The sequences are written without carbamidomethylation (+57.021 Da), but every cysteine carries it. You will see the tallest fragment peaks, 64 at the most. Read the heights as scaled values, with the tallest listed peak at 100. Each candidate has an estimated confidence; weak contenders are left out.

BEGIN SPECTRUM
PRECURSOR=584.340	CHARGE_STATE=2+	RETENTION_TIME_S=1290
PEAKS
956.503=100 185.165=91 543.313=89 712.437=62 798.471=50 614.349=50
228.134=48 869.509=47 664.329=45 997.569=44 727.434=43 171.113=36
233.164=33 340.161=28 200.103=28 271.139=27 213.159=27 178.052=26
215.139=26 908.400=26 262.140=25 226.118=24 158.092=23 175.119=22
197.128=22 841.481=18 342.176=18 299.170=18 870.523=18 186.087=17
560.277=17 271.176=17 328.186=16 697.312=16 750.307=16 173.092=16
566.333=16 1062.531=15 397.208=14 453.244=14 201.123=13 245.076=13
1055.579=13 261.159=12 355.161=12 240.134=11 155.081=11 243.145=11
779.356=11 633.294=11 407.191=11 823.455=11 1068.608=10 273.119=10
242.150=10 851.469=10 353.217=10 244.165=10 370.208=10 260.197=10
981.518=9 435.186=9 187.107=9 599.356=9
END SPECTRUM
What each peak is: y2 (262.140); y5 (543.313); y6 (614.349); y7 (727.434); y8 (798.471); y9 (869.509); y11 (997.569); y12 (1068.608); b2 (171.113); b3 (228.134); b4 (299.170); b5 (370.208); a4 (271.176); int(AGA) (200.103); int(APA) (240.134); int(AGAA) (271.139); int(ALAP) (353.217); int(PAID) (397.208)
Candidate: VAGAAALAPAIDK
Probability correct: 0.99
Lower-ranked matches: none
Formula: C52H90N14O16 | Theoretical neutral mass: 1166.6659 Da | Bond coverage: 9 of 12 | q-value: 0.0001 | Order not shown by the fragments: P9-I11, D12-K13

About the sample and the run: Taxon: Nicotiana benthamiana. Sample details: material: leaf; treatment: biotin labelling; extract: streptavidin enrichment of biotinylated proteins. Protease: trypsin. The spectra come from Q Exactive, and fragmentation was by HCD.